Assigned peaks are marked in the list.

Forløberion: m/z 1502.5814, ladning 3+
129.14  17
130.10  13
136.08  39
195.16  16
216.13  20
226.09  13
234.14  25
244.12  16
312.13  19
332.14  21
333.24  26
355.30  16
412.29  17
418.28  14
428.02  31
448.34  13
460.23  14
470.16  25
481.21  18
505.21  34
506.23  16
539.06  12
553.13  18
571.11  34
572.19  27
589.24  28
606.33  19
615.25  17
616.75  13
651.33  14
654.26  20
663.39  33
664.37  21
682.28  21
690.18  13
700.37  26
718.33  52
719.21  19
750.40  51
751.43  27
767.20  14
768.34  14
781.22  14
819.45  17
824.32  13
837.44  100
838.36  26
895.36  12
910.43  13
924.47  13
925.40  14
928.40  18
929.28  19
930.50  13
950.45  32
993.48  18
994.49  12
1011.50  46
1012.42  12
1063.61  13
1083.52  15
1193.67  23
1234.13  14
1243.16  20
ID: unknown

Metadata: The sample derives from Mus musculus. Instrument = Orbitrap Fusion Lumos. Expect fragment mass errors of up to 0.5 m/z.